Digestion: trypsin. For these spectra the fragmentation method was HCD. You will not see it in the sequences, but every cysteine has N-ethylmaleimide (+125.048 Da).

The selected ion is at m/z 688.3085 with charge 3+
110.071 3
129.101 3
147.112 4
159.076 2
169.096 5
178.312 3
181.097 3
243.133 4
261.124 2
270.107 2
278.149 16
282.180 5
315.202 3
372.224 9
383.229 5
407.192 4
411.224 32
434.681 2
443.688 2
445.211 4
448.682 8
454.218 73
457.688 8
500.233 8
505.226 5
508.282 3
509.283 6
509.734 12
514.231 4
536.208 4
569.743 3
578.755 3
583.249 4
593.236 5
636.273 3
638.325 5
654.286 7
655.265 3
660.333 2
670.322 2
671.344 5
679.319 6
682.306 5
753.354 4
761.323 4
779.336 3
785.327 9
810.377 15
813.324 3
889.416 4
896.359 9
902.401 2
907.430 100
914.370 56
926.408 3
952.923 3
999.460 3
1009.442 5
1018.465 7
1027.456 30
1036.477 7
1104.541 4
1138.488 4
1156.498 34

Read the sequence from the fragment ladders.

From precursor m/z 688.3085 and charge 3+, the neutral mass comes to 2061.904 Da.

Reading from the C-terminal end, the y series starts at water plus a proton (19.018):
y1 147.112: +128.094 = K
y3 315.202: +168.090 = perhaps A + P (order unknown)
y4 372.224: +57.022 = G
y5 509.283: +137.059 = H
y6 638.325: +129.042 = E
y7 753.354: +115.029 = D
y8 810.377: +57.023 = G
y9 907.430: +97.053 = P
y10 1036.477: +129.047 = E
From the end of the y ladder to the whole peptide (MH+): 1026.43 = an unassigned stretch

Beginning at a proton (1.007), read the b ions from the N-terminus:
b2 159.076: +158.069 = perhaps A + S, or G + T (order unknown)
b ion 583.249: +424.173 = an unassigned stretch
b ion 654.286: +71.037 = A
b ion 785.327: +131.041 = M
b ion 914.370: +129.043 = E
b ion 1027.456: +113.086 = L/I
b ion 1156.498: +129.042 = E

These singly charged ions give only part of the sequence: [158.069][424.173]AMELEPGDEHG[168.090]K. L = Leu or Ile.

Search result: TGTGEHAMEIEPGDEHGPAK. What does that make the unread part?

TG weighs 158.069, for the gap of 158.069.
TGEH weighs 424.171, for the gap of 424.173.
PA weighs 168.090, for the gap of 168.090.
The whole peptide comes to 2061.906 Da, against 2061.904 measured.

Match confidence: firm, 99%
Annotation:
110.071	Imm-H
129.101	y1-H2O
147.112	y1
159.076	b2
169.096	internal PA
243.133	internal EI
270.107	internal PGD
315.202	y3
372.224	y4
445.211	y9-H2O²⁺
448.682	b9-H2O²⁺
454.218	y9²⁺
457.688	b9²⁺
505.226	b10-H2O²⁺
509.283	y5
509.734	y10-H2O²⁺
514.231	b10²⁺
536.208	internal PGDEH
569.743	b11-H2O²⁺
578.755	b11²⁺
583.249	b6
593.236	internal PGDEHG
636.273	b7-H2O
638.325	y6
654.286	b7
682.306	p-H2O³⁺
753.354	y7
785.327	b8
810.377	y8
889.416	y9-H2O
896.359	b9-H2O
902.401	y17²⁺
907.430	y9
914.370	b9
952.923	y18²⁺
999.460	a10
1009.442	b10-H2O
1018.465	y10-H2O
1027.456	b10
1036.477	y10
1138.488	b11-H2O
1156.498	b11